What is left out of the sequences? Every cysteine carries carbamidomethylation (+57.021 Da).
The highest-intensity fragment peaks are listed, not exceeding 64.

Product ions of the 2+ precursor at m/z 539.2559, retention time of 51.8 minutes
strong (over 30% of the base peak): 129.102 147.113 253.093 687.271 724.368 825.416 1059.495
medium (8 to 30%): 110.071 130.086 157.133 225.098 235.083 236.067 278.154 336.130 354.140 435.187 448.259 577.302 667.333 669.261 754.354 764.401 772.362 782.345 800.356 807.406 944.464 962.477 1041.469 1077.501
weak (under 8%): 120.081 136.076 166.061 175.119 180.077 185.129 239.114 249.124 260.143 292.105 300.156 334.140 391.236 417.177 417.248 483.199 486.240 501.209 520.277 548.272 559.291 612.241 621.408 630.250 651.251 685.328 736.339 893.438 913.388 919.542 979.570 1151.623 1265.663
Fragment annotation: 147.113 [y1]; 278.154 [y2]; 391.236 [y3]; 448.259 [y4]; 577.302 [y5]; 724.368 [y6]; 825.416 [y7]; 962.477 [y8]; 253.093 [b2]; 354.140 [b3]; 501.209 [b4]; 630.250 [b5]; 687.271 [b6]; 800.356 [b7]; 129.102 [y1-H2O]; 130.086 [y1-NH3]; 260.143 [y2-H2O]; 559.291 [y5-H2O]; 807.406 [y7-H2O]; 944.464 [y8-H2O]; 235.083 [b2-H2O]; 336.130 [b3-H2O]; 483.199 [b4-H2O]; 612.241 [b5-H2O]; 669.261 [b6-H2O]; 782.345 [b7-H2O]; 913.388 [b8-H2O]; 225.098 [a2]; 772.362 [a7]; 1077.501 [p]; 239.114 [internal-HT]; 249.124 [internal-TF]; 300.156 [internal-EGL]; 334.140 [internal-FEG]; 435.187 [internal-TFEG]; 110.071 [immonium H]; 120.081 [immonium F]
Best candidate: DHTFEGLMK [firm]
Modified residues: none
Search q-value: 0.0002
Neutral mass: 1076.497 Da
Order taken from the database: none

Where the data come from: Proteins were digested with trypsin. Data were collected on Orbitrap Exploris 480.